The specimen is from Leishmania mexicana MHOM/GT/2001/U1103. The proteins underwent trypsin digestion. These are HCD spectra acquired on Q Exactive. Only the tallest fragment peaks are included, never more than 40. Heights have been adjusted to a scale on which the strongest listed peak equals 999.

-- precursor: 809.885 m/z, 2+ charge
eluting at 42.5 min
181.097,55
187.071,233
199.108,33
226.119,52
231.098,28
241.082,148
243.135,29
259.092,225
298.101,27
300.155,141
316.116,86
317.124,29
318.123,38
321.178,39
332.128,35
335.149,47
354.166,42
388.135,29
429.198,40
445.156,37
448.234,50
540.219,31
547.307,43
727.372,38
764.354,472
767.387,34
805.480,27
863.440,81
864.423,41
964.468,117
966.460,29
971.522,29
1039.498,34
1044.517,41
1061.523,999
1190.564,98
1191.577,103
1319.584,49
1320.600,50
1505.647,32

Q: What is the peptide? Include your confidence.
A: LGEEEPTVGC[+57.0215]VIC[+57.0215]R
Assignment confidence: 99%
Also possible: none found

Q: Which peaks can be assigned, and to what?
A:
335.149 → y2
448.234 → y3
547.307 → y4
764.354 → y6
964.468 → y8
1061.523 → y9
1190.564 → y10
300.155 → b3
429.198 → b4
318.123 → y2-NH3
181.097 → internal PT-H2O
187.071 → internal GE
199.108 → internal PT
231.098 → internal EE-CO
241.082 → internal EE-H2O
259.092 → internal EE
298.101 → internal GEE-H2O
316.116 → internal GEE
388.135 → internal EEE
445.156 → internal GEEE
1191.577 → y10 iso1